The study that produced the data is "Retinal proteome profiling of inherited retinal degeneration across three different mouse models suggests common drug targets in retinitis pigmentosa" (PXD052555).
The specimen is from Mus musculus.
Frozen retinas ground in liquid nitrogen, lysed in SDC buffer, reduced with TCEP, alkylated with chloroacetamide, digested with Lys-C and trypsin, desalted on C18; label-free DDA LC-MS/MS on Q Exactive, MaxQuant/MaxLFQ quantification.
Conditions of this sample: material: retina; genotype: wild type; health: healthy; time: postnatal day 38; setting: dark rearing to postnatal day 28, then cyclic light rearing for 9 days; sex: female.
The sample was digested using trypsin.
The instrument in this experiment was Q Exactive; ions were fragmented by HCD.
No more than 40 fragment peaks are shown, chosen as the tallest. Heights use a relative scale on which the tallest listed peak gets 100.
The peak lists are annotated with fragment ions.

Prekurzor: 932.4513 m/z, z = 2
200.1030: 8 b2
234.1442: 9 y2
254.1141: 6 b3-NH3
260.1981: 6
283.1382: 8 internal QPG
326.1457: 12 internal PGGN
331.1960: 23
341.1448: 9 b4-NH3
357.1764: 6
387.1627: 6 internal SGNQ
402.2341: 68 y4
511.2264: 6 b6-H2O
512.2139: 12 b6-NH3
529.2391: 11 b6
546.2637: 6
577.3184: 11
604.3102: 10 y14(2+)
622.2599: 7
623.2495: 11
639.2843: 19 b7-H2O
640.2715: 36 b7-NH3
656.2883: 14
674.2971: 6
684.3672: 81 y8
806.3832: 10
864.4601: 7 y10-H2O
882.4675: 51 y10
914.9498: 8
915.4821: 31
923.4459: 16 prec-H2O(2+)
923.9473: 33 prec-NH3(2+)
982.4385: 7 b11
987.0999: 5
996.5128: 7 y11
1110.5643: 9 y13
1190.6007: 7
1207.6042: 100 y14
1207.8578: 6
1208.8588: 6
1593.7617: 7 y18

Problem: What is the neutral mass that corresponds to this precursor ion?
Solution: Subtract 1.00728 from the m/z and multiply the result by 2: 1862.888 Da.

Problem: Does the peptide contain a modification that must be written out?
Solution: No.

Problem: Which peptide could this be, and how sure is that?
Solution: QAASGNQPGGNPTPGGAPASK
Estimated confidence: 99%

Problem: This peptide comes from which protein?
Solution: Phosphodiesterase (Pde6a, Q8K0A8), residues 835 to 855.

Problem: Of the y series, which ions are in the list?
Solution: y2, y4, y8, y10, y11, y13, y14 and y18.